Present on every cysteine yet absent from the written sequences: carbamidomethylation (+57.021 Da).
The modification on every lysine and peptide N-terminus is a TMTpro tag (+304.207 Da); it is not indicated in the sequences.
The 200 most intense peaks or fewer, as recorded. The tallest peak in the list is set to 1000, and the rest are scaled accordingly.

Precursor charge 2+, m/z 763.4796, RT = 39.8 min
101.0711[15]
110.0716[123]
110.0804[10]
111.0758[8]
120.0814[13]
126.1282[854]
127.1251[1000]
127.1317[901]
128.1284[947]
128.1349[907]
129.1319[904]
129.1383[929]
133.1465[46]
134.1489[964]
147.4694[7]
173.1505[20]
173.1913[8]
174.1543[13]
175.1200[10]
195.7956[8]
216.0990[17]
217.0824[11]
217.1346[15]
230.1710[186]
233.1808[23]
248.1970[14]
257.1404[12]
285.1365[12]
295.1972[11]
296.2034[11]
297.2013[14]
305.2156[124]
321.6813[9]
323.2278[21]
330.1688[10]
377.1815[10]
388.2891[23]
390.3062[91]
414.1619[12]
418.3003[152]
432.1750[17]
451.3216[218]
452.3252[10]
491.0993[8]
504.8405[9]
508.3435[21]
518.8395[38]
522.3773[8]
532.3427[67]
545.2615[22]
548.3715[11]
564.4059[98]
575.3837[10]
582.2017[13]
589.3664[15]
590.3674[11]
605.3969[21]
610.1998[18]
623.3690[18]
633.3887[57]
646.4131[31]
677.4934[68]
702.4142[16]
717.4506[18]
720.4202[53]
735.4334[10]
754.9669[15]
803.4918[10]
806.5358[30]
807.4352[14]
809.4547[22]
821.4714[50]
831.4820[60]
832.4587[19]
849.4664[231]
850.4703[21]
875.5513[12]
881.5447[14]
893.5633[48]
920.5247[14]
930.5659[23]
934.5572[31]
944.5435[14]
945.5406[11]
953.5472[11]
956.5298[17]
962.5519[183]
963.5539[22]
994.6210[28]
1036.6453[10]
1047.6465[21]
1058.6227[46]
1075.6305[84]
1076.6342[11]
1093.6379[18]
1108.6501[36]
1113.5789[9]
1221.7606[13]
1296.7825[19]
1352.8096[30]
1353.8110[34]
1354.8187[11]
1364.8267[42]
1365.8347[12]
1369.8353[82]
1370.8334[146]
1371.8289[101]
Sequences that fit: {"LNTSELIK": "99%"}
Mods: only the fixed ones | Elemental formula: C56[13C]14H122N12[15N]4O20 | Error: +4.9 ppm | Share of listed intensity explained: 85% | Cleavages seen: 7 of 7 | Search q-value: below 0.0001
Peak identities: tag reporter (126.13); tag reporter (127.13); tag reporter (127.13); tag reporter (128.13); tag reporter (128.13); tag reporter (129.13); tag reporter (129.14); tag reporter (133.15); tag reporter (134.15); internal-NT (216.10); internal-SE (217.08); whole tag (305.22); internal-SEL (330.17); a1 (390.31); b1 (418.30); internal-NTSE (432.18); y1 (451.32); y1 isotope (452.33); b2 (532.34); y2 (564.41); a3 (605.40); b3 (633.39); y3 (677.49); b4-H2O (702.41); b4 (720.42); parent-NH3++ (754.97); y4 (806.54); a5 (821.47); b5 (849.47); b5 isotope (850.47); y5-H2O (875.55); y5 (893.56); a6 (934.56); b6-H2O (944.54); b6-H2O isotope (945.54); b6 (962.55); b6 isotope (963.55); y6 (994.62); a7 (1047.65); b7-NH3 (1058.62); b7 (1075.63); b7 isotope (1076.63); y7 (1108.65)

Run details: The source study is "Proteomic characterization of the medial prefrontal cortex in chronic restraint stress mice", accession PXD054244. The biological source of the sample is Mus musculus. The sample: material: medial prefrontal cortex. Digestion was done with trypsin. Measured on Orbitrap Fusion Lumos.